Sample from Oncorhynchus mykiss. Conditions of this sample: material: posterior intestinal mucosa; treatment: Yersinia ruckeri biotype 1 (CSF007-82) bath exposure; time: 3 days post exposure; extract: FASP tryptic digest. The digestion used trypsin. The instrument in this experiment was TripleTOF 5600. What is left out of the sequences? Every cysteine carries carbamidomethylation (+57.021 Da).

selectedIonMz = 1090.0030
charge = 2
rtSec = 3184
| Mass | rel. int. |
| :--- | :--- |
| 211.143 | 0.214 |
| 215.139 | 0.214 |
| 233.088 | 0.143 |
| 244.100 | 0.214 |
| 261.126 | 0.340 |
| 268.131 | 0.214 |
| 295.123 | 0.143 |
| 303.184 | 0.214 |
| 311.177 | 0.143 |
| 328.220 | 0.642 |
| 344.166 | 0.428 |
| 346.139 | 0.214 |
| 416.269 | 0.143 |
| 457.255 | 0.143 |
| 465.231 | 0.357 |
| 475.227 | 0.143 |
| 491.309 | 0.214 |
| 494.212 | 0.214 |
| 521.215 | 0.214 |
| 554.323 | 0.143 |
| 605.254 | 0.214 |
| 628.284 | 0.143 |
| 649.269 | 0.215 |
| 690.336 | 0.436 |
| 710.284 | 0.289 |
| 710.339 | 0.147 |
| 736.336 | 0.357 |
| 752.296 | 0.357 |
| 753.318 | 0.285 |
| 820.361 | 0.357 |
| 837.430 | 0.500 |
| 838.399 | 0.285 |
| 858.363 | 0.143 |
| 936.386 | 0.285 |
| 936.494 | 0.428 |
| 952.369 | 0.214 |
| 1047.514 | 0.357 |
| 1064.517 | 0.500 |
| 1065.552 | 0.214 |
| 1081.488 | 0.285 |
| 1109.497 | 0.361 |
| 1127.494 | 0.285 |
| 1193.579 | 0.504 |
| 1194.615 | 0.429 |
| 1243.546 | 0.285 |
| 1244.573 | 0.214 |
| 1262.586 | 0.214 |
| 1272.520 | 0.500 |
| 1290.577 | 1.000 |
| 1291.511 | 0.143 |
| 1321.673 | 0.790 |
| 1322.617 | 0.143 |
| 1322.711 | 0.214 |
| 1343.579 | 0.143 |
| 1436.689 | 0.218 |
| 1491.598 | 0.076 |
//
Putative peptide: YPTMYSDKEQVFNCIQR
Reliability: confident, 99%
Competing matches: none
Theoretical neutral mass: 2177.9874 Da
Precursor mass error: +1.9 ppm
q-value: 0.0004
Order not fixed by the main ion series: Y1-P2, T3-S6, V11-F12, N13-C14, Q16-R17
Peak assignments:
1321.673,y10
1193.579,y9
1064.517,y8
690.336,y5
344.166,b3-H2O
936.494,y7
736.336,b12-H2O^2+
820.361,y6-NH3
1047.514,y8-NH3
261.126,b2
1081.488,prec-NH3^2+
1243.546,b10
1436.689,y11
303.184,y2
710.339,y11-NH3^2+
416.269,y3